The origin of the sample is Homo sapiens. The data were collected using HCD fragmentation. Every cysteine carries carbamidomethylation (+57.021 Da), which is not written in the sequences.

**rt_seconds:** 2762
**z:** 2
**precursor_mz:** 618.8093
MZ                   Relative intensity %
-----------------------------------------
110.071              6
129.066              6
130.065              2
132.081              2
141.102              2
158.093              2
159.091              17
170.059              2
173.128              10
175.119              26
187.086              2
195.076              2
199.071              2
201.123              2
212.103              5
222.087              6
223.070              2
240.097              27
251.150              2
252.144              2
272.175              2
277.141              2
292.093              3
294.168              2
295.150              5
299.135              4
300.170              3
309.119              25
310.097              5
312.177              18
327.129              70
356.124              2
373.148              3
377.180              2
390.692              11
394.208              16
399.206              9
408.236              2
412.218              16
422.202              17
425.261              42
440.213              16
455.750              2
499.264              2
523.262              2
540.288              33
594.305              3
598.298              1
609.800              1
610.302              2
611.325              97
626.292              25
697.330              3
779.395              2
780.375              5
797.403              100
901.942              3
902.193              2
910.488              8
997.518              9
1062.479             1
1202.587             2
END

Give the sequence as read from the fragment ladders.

Since the precursor at m/z 618.8093 has charge 2+, its neutral mass is 1235.604 Da.

y-ion ladder, read starting at the C-terminus, from H2O plus a proton (19.018):
y1 175.119: +156.101 = R
y2 312.177: +137.058 = H
y3 425.261: +113.084 = L/I
y4 540.288: +115.027 = D
y5 611.325: +71.037 = A
y6 797.403: +186.078 = W
y7 910.488: +113.085 = L/I
y8 997.518: +87.030 = S
Beyond the last y ion, up to the whole peptide (MH+): 239.09 = an unresolved gap

b-ion series, N-terminus onward, starting at 1.007 (a proton):
b? 240.097: +239.090 = an unresolved gap
b? 327.129: +87.032 = S
b? 440.213: +113.084 = L/I
b? 626.292: +186.079 = W
b? 697.330: +71.038 = A

Result: {239.090}SLWADLHR, incomplete where a mass is shown. Each L may be isoleucine.

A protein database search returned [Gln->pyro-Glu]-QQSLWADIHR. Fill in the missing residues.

239.090 Da is [Gln->pyro-Glu]-QQ, whose residues add up to 239.091.
Calculated mass 1235.605 Da; observed 1235.604 Da.

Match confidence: high
Fragment annotation:
| m/z | ion |
|---|---|
| 175.119 | y1 +R |
| 312.177 | y2 +H |
| 425.261 | y3 +I |
| 540.288 | y4 +D |
| 611.325 | y5 +A |
| 797.403 | y6 +W |
| 399.206 | y6 2+ |
| 910.488 | y7 +L |
| 455.750 | y7 2+ |
| 997.518 | y8 +S |
| 499.264 | y8 2+ |
| 240.097 | b2 +[Gln->pyro-Glu]-QQ |
| 327.129 | b3 +S |
| 440.213 | b4 +L |
| 626.292 | b5 +W |
| 697.330 | b6 +A |
| 158.093 | y1-NH3 |
| 294.168 | y2-H2O |
| 295.150 | y2-NH3 |
| 408.236 | y3-NH3 |
| 523.262 | y4-NH3 |
| 594.305 | y5-NH3 |
| 779.395 | y6-H2O |
| 780.375 | y6-NH3 |
| 390.692 | y6-NH3 2+ |
| 222.087 | b2-H2O |
| 223.070 | b2-NH3 |
| 309.119 | b3-H2O |
| 422.202 | b4-H2O |
| 212.103 | a2 |
| 299.135 | a3 |
| 412.218 | a4 |
| 598.298 | a5 |
| 609.800 | prec-H2O 2+ |
| 173.128 | int. SL-CO |
| 201.123 | int. SL |
| 251.150 | int. IH |
| 272.175 | int. LW-CO |
| 300.170 | int. LW |
| 373.148 | int. WAD |
| 110.071 | imm(H) |
| 159.091 | imm(W) |
| 610.302 | prec-H2O 2+ isotope |